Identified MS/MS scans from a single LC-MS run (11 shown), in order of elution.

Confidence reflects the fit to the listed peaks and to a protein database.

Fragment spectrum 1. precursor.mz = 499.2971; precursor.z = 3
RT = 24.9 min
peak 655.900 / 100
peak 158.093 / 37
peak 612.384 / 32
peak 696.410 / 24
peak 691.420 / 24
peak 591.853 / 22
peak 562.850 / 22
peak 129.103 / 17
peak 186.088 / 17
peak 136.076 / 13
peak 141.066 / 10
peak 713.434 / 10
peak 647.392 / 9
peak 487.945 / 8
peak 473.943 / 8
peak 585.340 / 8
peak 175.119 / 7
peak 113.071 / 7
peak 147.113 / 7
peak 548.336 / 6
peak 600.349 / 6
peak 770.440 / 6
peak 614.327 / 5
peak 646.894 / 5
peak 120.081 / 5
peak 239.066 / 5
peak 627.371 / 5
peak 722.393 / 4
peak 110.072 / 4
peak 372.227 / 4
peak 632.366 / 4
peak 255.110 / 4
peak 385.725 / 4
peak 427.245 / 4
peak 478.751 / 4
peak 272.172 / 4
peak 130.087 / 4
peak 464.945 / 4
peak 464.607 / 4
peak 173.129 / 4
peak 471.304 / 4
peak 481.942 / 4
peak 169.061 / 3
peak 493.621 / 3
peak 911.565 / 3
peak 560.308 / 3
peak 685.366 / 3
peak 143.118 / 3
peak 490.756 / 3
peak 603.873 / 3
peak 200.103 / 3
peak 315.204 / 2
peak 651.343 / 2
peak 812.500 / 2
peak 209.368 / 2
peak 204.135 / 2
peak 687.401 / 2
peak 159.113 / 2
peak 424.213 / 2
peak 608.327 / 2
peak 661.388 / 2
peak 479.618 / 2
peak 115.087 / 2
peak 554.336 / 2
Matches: {"NASVGRVVIERPAK": 0.99}
Chemical formula: C64H114N22O19
Fragment matches: [(129.103, "y1-H2O"), (130.087, "y1-NH3"), (147.113, "y1"), (158.093, "a2"), (169.061, "b2-NH3"), (186.088, "b2"), (255.110, "b3-H2O"), (315.204, "y3"), (471.304, "y4"), (493.621, "precursor-NH3 3+"), (554.336, "y10-NH3 2+"), (562.850, "y10 2+"), (600.349, "y5"), (603.873, "y11-NH3 2+"), (612.384, "y11 2+"), (646.894, "y12-H2O 2+"), (647.392, "y12-NH3 2+"), (655.900, "y12 2+"), (691.420, "y13 2+"), (696.410, "y6-NH3"), (713.434, "y6"), (812.500, "y7"), (911.565, "y8")]

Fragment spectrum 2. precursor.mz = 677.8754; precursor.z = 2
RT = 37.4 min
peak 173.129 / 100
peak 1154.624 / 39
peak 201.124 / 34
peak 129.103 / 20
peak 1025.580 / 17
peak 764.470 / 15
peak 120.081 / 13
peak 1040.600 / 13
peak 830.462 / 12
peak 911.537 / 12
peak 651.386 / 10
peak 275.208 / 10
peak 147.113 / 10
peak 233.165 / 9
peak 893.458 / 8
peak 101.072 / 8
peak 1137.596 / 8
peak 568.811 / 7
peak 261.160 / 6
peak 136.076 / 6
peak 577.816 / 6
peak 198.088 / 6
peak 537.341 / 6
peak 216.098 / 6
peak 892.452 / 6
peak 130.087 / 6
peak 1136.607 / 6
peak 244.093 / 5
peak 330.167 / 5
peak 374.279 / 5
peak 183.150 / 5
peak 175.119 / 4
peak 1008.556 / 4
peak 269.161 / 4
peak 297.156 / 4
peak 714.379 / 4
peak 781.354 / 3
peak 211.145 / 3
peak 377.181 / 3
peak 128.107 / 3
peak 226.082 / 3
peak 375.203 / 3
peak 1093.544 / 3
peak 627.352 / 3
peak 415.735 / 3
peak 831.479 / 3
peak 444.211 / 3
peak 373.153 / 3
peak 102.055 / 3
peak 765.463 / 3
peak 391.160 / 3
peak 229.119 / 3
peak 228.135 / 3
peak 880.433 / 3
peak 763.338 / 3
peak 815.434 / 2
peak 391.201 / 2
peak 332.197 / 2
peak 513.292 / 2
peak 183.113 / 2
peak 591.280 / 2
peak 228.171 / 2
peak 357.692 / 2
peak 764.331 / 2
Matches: {"TVENFLNYVKK": 0.99}
Chemical formula: C63H99N15O18
Fragment matches: [(102.055, "immonium E"), (120.081, "immonium F"), (129.103, "y1-H2O"), (130.087, "y1-NH3"), (136.076, "immonium Y"), (147.113, "y1"), (173.129, "a2"), (183.113, "b2-H2O"), (201.124, "b2"), (216.098, "internal EN-CO"), (226.082, "internal EN-H2O"), (228.135, "internal LN"), (228.171, "internal VK"), (229.119, "internal VE"), (233.165, "internal FL-CO"), (244.093, "internal EN"), (261.160, "internal FL"), (275.208, "y2"), (330.167, "b3"), (373.153, "internal ENF-H2O"), (374.279, "y3"), (375.203, "internal NFL"), (377.181, "internal NYV"), (391.160, "internal ENF"), (391.201, "internal LNY"), (444.211, "b4"), (513.292, "y8 2+"), (537.341, "y4"), (568.811, "y9-H2O 2+"), (577.816, "y9 2+"), (591.280, "b5"), (627.352, "y10 2+"), (651.386, "y5"), (764.470, "y6"), (911.537, "y7"), (1008.556, "y8-NH3"), (1025.580, "y8"), (1136.607, "y9-H2O"), (1137.596, "y9-NH3"), (1154.624, "y9")]

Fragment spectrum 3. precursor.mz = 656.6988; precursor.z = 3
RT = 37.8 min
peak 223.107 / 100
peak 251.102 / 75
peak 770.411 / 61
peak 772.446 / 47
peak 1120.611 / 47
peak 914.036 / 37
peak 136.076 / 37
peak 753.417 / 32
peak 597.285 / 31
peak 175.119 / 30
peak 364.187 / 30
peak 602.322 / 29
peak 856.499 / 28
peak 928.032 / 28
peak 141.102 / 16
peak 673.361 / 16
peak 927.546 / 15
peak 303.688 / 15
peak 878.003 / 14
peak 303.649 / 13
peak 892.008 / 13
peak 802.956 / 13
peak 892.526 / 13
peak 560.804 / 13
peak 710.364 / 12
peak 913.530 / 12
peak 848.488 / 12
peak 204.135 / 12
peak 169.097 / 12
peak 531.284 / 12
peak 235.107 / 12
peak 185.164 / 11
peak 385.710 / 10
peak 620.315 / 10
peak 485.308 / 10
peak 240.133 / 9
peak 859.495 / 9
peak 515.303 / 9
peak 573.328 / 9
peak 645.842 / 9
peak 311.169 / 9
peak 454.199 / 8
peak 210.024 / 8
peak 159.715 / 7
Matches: {"SYLVSKGIPANKIYTEGK": 0.90}
Chemical formula: C90H146N22O27
Fragment matches: [(136.076, "immonium Y"), (141.102, "internal PA-CO"), (169.097, "internal PA"), (204.135, "y2"), (223.107, "a2"), (251.102, "b2"), (364.187, "b3"), (560.804, "y10 2+"), (597.285, "y5"), (753.417, "y14 2+"), (802.956, "y15 2+"), (848.488, "b8"), (859.495, "y16 2+")]

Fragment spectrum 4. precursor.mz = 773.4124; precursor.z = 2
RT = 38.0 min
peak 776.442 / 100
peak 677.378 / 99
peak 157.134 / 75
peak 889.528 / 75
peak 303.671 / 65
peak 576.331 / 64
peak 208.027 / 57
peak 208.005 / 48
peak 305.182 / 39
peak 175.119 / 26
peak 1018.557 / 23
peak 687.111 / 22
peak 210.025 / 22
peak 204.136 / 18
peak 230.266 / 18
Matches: {"ALDNNELVTGTITGK": 0.90}
Chemical formula: C65H112N18O25
Fragment matches: [(157.134, "a2"), (204.136, "y2"), (305.182, "y3"), (576.331, "y6"), (677.378, "y7"), (776.442, "y8"), (889.528, "y9"), (1018.557, "y10")]

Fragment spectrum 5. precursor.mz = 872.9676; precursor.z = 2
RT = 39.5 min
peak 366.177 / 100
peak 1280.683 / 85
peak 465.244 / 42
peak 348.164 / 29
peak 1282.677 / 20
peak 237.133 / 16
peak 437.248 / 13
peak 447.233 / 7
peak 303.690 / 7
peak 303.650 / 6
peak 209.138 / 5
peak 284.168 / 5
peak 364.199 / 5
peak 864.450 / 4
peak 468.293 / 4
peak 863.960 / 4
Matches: {"EVHVPETISVADLAHK": 0.90}
Chemical formula: C77H125N21O25
Fragment matches: [(209.138, "internal VH-CO"), (237.133, "internal VH"), (284.168, "y2"), (348.164, "b3-H2O"), (366.177, "b3"), (437.248, "a4"), (447.233, "b4-H2O"), (465.244, "b4"), (468.293, "y4"), (863.960, "precursor-H2O 2+"), (864.450, "precursor-NH3 2+"), (1280.683, "y12")]

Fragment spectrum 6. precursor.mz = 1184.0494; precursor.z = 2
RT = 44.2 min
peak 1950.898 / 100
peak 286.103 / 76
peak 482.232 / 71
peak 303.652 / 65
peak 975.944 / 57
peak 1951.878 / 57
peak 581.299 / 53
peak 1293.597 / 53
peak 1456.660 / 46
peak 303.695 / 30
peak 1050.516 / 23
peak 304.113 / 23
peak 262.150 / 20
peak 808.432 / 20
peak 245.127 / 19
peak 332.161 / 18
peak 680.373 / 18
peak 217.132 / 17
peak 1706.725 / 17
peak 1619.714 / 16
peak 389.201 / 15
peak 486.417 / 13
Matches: {"ESSIPFSYYDQNQQVVGYSR": 0.99}
Chemical formula: C105H151N27O36
Fragment matches: [(245.127, "y2-NH3"), (262.150, "y2"), (286.103, "b3-H2O"), (304.113, "b3"), (482.232, "y4"), (581.299, "y5"), (680.373, "y6"), (808.432, "y7"), (975.944, "y16 2+"), (1050.516, "y9"), (1293.597, "y11"), (1456.660, "y12"), (1619.714, "y13"), (1950.898, "y16")]

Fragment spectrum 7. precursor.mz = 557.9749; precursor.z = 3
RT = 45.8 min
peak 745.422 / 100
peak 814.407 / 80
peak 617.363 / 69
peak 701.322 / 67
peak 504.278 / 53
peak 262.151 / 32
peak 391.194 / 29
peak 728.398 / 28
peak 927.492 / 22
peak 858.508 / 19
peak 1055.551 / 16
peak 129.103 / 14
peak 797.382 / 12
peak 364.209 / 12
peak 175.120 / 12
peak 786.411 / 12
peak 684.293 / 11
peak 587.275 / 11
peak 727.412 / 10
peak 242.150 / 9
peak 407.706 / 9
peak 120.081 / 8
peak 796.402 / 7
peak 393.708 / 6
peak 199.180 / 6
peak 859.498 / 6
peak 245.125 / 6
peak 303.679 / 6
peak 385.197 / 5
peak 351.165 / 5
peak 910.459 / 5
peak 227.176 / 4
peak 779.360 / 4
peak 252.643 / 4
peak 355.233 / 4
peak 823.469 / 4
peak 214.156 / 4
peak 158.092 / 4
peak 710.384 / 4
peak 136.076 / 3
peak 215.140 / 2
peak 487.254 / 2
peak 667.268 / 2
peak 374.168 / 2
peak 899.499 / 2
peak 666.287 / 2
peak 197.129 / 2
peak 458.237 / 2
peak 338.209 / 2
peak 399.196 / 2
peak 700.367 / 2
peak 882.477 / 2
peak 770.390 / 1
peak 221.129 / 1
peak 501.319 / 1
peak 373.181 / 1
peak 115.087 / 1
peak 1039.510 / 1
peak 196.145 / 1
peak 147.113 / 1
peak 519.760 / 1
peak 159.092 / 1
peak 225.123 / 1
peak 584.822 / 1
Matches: {"KGNTGENLLQLLESR": 0.99}
Chemical formula: C70H122N22O25
Fragment matches: [(158.092, "y1-NH3"), (175.120, "y1"), (199.180, "internal LL-CO"), (214.156, "internal LQ-CO"), (227.176, "internal LL"), (242.150, "internal LQ"), (245.125, "y2-NH3"), (252.643, "y4 2+"), (262.151, "y2"), (351.165, "b7 2+"), (355.233, "internal LLQ"), (364.209, "y6-H2O 2+"), (373.181, "y3-H2O"), (374.168, "y3-NH3"), (391.194, "y3"), (399.196, "b8-NH3 2+"), (407.706, "b8 2+"), (458.237, "b5"), (487.254, "y4-NH3"), (504.278, "y4"), (519.760, "b10-NH3 2+"), (584.822, "b11 2+"), (587.275, "b6"), (617.363, "y5"), (684.293, "b7-NH3"), (701.322, "b7"), (727.412, "y6-H2O"), (728.398, "y6-NH3"), (745.422, "y6"), (786.411, "a8"), (796.402, "b8-H2O"), (797.382, "b8-NH3"), (814.407, "b8"), (858.508, "y7"), (899.499, "a9"), (910.459, "b9-NH3"), (927.492, "b9"), (1055.551, "b10")]

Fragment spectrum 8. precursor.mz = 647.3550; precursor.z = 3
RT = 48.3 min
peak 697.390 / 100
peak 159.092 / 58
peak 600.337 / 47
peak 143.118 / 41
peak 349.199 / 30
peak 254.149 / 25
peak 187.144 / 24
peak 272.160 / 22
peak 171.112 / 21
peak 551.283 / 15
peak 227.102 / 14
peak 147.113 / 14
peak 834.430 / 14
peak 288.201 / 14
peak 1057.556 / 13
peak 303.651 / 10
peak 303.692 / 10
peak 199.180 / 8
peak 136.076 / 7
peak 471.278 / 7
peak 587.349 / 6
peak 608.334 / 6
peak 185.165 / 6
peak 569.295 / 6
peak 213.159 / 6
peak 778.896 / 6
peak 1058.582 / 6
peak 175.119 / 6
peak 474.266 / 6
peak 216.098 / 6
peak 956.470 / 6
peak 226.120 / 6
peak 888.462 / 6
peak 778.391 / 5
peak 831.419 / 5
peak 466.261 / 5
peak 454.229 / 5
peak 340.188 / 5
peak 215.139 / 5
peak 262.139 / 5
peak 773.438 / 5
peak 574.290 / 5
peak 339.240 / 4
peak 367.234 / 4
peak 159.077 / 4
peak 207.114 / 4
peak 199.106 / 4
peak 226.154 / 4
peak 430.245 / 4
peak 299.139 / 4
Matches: {"GLTLGMKLENWPPAGLDK": 0.90}
Chemical formula: C88H142N22O25S
Fragment matches: [(143.118, "a2"), (147.113, "y1"), (159.092, "immonium W"), (171.112, "b2"), (187.144, "internal LT-CO"), (215.139, "internal LT"), (226.120, "internal PAG"), (254.149, "b3-H2O"), (262.139, "y2"), (272.160, "b3"), (340.188, "y7-H2O 2+"), (349.199, "y7 2+"), (367.234, "b4-H2O"), (430.245, "internal LGMK"), (454.229, "internal PAGLD"), (551.283, "internal PPAGLD"), (600.337, "y6"), (697.390, "y7"), (778.391, "y14 2+"), (778.896, "y14 2+ iso1"), (888.462, "b17-H2O 2+"), (1057.556, "b10")]

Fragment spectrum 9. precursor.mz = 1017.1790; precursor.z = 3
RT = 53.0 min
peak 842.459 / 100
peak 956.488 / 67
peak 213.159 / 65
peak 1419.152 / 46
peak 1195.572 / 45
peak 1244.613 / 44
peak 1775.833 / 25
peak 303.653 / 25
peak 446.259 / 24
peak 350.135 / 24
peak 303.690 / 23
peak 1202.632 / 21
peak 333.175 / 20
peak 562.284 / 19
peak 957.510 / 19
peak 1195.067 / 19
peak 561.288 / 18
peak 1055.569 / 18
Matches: {"LVSDFVEAEGVKPEM(+15.99)GEFINPLADIGEK": 0.90}
Chemical formula: C136H213N31O46S
Fragment matches: [(213.159, "b2"), (333.175, "y3"), (350.135, "internal SDF"), (446.259, "y4"), (561.288, "y5"), (562.284, "b5"), (842.459, "y8"), (1244.613, "y23 2+"), (1775.833, "y16")]

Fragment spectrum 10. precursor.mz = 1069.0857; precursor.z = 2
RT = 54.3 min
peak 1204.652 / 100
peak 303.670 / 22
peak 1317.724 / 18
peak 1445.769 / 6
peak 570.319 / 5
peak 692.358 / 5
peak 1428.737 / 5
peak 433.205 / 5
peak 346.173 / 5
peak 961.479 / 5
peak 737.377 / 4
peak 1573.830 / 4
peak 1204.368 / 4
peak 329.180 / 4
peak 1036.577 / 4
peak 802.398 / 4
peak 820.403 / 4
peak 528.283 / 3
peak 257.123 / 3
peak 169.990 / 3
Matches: {"YSLSLQQIPASIVSSAFTPK": 0.90}
Chemical formula: C98H157N23O30
Fragment matches: [(257.123, "internal QQ"), (329.180, "internal SLQ"), (346.173, "b3-H2O"), (433.205, "b4-H2O"), (692.358, "b6"), (737.377, "y7"), (802.398, "b7-H2O"), (820.403, "b7"), (1036.577, "y10"), (1204.652, "y12"), (1317.724, "y13"), (1428.737, "y14-NH3"), (1445.769, "y14"), (1573.830, "y15")]

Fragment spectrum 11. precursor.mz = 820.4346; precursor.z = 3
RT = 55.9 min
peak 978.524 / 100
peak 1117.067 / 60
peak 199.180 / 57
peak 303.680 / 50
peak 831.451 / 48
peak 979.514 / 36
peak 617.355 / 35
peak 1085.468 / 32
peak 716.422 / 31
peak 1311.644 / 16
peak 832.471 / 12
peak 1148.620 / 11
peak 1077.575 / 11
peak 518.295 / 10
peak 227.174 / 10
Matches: {"LLGDVVREQEGDAVFDVVETIR": 0.90}
Chemical formula: C107H175N29O37
Fragment matches: [(199.180, "a2"), (227.174, "b2"), (518.295, "y4"), (617.355, "y5"), (716.422, "y6"), (831.451, "y7"), (978.524, "y8"), (1077.575, "y9"), (1117.067, "y20 2+"), (1148.620, "y10"), (1311.644, "b12")]

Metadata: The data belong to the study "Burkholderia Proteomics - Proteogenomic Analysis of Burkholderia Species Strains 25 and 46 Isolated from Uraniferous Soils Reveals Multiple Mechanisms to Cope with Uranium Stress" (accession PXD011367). The sample comes from Burkholderia sp. H5.7(2011). Recorded for this sample: strain: SRS-46; genome: SAMN08567954; material: cells; treatment: uranyl nitrate; dose: 1000 µM uranium; time: 1 day; medium: 4 M medium with 0.04% yeast extract. Proteins were proteolysed with trypsin. The experiment used Q Exactive as its mass spectrometer.